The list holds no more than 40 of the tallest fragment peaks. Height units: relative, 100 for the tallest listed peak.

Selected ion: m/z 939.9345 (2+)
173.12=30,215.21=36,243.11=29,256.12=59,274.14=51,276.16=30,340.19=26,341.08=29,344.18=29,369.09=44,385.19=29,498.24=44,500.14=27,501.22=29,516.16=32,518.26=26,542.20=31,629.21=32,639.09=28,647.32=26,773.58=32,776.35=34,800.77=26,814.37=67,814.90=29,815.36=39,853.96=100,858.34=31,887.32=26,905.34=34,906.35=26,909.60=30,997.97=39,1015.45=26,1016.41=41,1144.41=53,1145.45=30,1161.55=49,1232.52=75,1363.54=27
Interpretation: TATLEMAQQEEELEEK
Posterior probability: 0.99
Theoretical neutral mass: 1877.8564 Da; Mass error: -1.1 ppm; Bonds covered: 9 of 15; Residues the ladder does not order: T1-A2, L4-E5, L13-E14, E15-K16
Ions assigned:
173.12=30 "b2",215.21=36 "?",243.11=29 "?",256.12=59 "b3-H2O",274.14=51 "b3",276.16=30 "y2",340.19=26 "?",341.08=29 "?",344.18=29 "?",369.09=44 "?",385.19=29 "?",498.24=44 "b5-H2O",500.14=27 "?",501.22=29 "y4-NH3",516.16=32 "b5",518.26=26 "y4",542.20=31 "?",629.21=32 "?",639.09=28 "?",647.32=26 "y5 or b6",773.58=32 "?",776.35=34 "y6",800.77=26 "?",814.37=67 "?",814.90=29 "?",815.36=39 "?",853.96=100 "y14++",858.34=31 "?",887.32=26 "y7-H2O",905.34=34 "y7",906.35=26 "?",909.60=30 "?",997.97=39 "?",1015.45=26 "y8-H2O",1016.41=41 "?",1144.41=53 "?",1145.45=30 "?",1161.55=49 "y9",1232.52=75 "y10",1363.54=27 "y11"

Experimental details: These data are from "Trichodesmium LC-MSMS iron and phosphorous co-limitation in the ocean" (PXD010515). Sample from Trichodesmium erythraeum IMS101. Conditions of this sample: strain: IMS101. The peptides come from proteins digested with trypsin. Note that the instrument was Orbitrap Fusion. MS2 resolution: low (0.5 m/z tolerance).